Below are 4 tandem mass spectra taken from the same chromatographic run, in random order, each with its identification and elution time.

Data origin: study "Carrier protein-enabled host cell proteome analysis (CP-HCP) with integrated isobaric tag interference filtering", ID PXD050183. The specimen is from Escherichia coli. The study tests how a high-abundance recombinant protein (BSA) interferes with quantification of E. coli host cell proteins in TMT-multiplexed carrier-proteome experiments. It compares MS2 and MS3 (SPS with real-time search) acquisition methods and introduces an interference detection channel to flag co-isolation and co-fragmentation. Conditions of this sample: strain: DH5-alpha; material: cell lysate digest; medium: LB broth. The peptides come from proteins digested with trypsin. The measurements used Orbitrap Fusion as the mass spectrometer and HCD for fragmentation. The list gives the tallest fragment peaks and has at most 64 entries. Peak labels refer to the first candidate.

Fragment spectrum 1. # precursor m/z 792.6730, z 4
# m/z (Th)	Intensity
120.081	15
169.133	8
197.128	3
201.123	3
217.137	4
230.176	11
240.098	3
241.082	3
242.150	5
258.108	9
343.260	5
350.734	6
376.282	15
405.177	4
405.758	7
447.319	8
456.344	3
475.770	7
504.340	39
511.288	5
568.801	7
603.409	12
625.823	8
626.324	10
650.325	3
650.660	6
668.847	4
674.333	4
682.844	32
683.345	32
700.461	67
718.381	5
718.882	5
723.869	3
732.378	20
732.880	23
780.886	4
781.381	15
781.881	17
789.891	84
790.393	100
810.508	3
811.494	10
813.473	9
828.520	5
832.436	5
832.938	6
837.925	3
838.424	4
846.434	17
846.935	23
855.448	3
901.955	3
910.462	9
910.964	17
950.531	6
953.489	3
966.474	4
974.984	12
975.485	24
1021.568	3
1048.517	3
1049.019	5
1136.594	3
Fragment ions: {"376.282": "y1", "447.319": "y2", "504.340": "y3", "603.409": "y4", "700.461": "y5", "350.734": "y5++", "828.520": "y6", "650.325": "y22++++", "343.260": "b1", "456.344": "b2", "813.473": "b6", "950.531": "b7", "475.770": "b7++", "1021.568": "b8", "511.288": "b8++", "1136.594": "b9", "568.801": "b9++", "625.823": "b10++", "682.844": "b11++", "732.378": "b12++", "789.891": "b13++", "846.434": "b14++", "910.462": "b15++", "974.984": "b16++", "1048.517": "b17++", "811.494": "y6-NH3", "674.333": "b11-NH3++", "723.869": "b12-NH3++", "780.886": "b13-H2O++", "781.381": "b13-NH3++", "837.925": "b14-NH3++", "901.955": "b15-NH3++", "966.474": "b16-NH3++", "169.133": "internal PV-CO", "197.128": "internal PV", "240.098": "internal QE-H2O", "242.150": "internal IQ", "258.108": "internal QE", "405.177": "internal QEF", "120.081": "imm F", "626.324": "b10++ isotope", "683.345": "b11++ isotope", "732.880": "b12++ isotope", "781.881": "b13-NH3++ isotope", "790.393": "b13++ isotope", "838.424": "b14-NH3++ isotope", "846.935": "b14++ isotope", "910.964": "b15++ isotope", "975.485": "b16++ isotope", "1049.019": "b17++ isotope"}
Ranking:
- [TMT6plex]-IINGGEHADNNVDIQEFMIQPVGAK[TMT6plex] - almost certain
Retention time: 86.2 min

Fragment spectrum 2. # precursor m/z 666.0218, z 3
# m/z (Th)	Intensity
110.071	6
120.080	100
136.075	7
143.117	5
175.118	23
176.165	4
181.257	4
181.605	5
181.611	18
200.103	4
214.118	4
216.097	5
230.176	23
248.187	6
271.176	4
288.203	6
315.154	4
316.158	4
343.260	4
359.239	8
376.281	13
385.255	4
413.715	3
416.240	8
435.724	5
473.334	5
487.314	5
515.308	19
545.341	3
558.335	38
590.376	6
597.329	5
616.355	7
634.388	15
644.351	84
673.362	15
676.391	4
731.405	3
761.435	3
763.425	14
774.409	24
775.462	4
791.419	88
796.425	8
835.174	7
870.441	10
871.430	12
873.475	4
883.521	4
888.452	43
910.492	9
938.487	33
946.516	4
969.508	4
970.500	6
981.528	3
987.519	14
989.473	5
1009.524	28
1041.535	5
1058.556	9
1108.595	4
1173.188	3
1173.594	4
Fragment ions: {"175.118": "y1", "288.203": "y2", "359.239": "y3", "558.335": "y5", "673.362": "y6", "774.409": "y7", "888.452": "y8", "987.519": "y9", "1058.556": "y10", "644.351": "b4", "791.419": "b5", "938.487": "b6", "1009.524": "b7", "1108.595": "b8", "271.176": "y2-NH3", "870.441": "y8-H2O", "871.430": "y8-NH3", "435.724": "y8-H2O++", "969.508": "y9-H2O", "970.500": "y9-NH3", "1041.535": "y10-NH3", "910.492": "a6", "981.528": "a7", "200.103": "internal AQ", "214.118": "internal VN", "216.097": "internal NT", "120.080": "imm F"}
Ranking:
- [TMT6plex]-EGVEFFAVNTDAQALR - almost certain
Retention time: 79.4 min

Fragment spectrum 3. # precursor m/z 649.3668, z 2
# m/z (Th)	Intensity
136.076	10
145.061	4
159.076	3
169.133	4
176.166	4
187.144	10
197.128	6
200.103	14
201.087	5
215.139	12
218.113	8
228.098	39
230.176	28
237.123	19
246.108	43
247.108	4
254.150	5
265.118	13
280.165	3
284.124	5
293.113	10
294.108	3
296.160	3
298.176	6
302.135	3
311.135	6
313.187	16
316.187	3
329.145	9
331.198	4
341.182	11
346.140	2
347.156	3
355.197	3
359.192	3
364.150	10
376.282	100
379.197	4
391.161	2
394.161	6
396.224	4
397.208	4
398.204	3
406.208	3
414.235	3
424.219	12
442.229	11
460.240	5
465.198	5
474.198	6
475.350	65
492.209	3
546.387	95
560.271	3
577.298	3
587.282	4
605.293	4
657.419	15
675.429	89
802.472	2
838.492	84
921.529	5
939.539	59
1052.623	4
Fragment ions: {"376.282": "y1", "475.350": "y2", "546.387": "y3", "675.429": "y4", "838.492": "y5", "939.539": "y6", "1052.623": "y7", "145.061": "b2", "246.108": "b3", "359.192": "b4", "460.240": "b5", "657.419": "y4-H2O", "921.529": "y6-H2O", "228.098": "b3-H2O", "341.182": "b4-H2O", "442.229": "b5-H2O", "605.293": "b6-H2O", "218.113": "a3", "331.198": "a4", "159.076": "internal GT", "187.144": "internal TL-CO", "197.128": "internal TL-H2O", "201.087": "internal EA", "215.139": "internal TL", "237.123": "internal TY-CO", "247.108": "internal TY-H2O", "265.118": "internal TY", "293.113": "internal YE", "298.176": "internal TLT-H2O", "316.187": "internal TLT", "346.140": "internal YEA-H2O", "364.150": "internal YEA", "394.161": "internal TYE", "465.198": "internal TYEA", "136.076": "imm Y"}
Ranking:
- SGTLTYEAVK[TMT6plex] - almost certain
Retention time: 7.9 min

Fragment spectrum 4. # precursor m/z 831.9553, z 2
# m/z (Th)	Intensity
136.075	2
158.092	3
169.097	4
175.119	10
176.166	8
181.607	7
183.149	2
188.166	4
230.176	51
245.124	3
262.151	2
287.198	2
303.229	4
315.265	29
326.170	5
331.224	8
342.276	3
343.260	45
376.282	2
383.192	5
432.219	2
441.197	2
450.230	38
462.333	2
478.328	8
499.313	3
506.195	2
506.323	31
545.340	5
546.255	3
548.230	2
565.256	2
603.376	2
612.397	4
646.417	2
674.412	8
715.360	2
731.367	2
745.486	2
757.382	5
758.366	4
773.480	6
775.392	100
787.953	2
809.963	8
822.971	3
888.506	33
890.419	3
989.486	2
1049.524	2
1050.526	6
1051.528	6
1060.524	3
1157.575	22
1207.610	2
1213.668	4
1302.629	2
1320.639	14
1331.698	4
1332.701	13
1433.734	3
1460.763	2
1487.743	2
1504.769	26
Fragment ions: {"175.119": "y1", "262.151": "y2", "450.230": "y4", "565.256": "y5", "775.392": "y7", "890.419": "y8", "989.486": "y9", "1060.524": "y10", "1157.575": "y11", "1320.639": "y12", "343.260": "b1", "506.323": "b2", "603.376": "b3", "674.412": "b4", "773.480": "b5", "888.506": "b6", "1213.668": "b9", "158.092": "y1-NH3", "245.124": "y2-NH3", "432.219": "y4-H2O", "548.230": "y5-NH3", "757.382": "y7-H2O", "758.366": "y7-NH3", "1302.629": "y12-H2O", "478.328": "a2", "169.097": "internal PA", "326.170": "internal DPL", "383.192": "internal PAVD", "441.197": "internal DPLD", "136.075": "imm Y"}
Ranking:
- [TMT6plex]-IYPAVDPLDSTSR - almost certain
Retention time: 43.8 min